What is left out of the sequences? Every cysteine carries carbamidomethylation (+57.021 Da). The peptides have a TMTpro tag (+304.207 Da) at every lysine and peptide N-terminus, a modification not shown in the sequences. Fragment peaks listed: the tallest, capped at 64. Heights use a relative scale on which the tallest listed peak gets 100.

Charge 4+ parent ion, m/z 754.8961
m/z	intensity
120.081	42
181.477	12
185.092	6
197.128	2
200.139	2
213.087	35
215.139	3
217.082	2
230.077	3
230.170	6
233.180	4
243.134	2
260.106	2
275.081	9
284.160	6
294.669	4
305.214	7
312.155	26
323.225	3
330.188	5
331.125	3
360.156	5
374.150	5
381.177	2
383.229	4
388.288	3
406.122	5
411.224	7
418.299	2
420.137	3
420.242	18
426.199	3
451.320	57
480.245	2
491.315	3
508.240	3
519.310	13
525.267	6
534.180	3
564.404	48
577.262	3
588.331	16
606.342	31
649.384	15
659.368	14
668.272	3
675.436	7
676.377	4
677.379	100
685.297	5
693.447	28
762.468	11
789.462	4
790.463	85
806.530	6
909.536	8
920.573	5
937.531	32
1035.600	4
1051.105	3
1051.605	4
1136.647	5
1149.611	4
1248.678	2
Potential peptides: {"DVSALFPDVVNCMQTDNLELK": 0.99}
Mods: only the fixed ones; Precursor mass error: +0.3 ppm; Backbone bonds with an ion: 15 of 20; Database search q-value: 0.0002
Annotated peaks: {"677.379": "b4", "790.463": "b5", "451.320": "y1", "564.404": "y2", "120.081": "immonium F", "213.087": "int(PD)", "937.531": "b6", "606.342": "b3", "693.447": "y3", "312.155": "int(PDV)", "420.242": "b1", "588.331": "b3-H2O", "649.384": "a4", "659.368": "b4-H2O", "519.310": "b2", "762.468": "a5", "275.081": "int(NC)", "909.536": "a6", "675.436": "y3-H2O", "411.224": "int(PDVV)", "305.214": "intact tag", "185.092": "int(PD-CO)", "806.530": "y4", "525.267": "int(PDVVN)", "685.297": "int(PDVVNC)", "920.573": "y5", "1136.647": "y7", "406.122": "int(NCM)", "374.150": "int(VNC)", "360.156": "int(FPD)", "1149.611": "b8", "1035.600": "y6", "420.137": "int(CMQ)", "534.180": "int(NCMQ)", "230.077": "int(DN)", "491.315": "a2", "331.125": "int(TDN)", "215.139": "int(LE-CO)", "217.082": "int(TD)", "243.134": "int(LE)", "260.106": "int(MQ)", "1248.678": "b9"}

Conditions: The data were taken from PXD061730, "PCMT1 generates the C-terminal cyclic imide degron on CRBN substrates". The study's record names Homo sapiens and Mus musculus. Experimental condition: run type: fraction series; material: hippocampus; tmt channels: wild type and Crbn knockout mice (4 each); fraction: 14. The proteins were cleaved with trypsin. Acquired on Orbitrap Eclipse with HCD.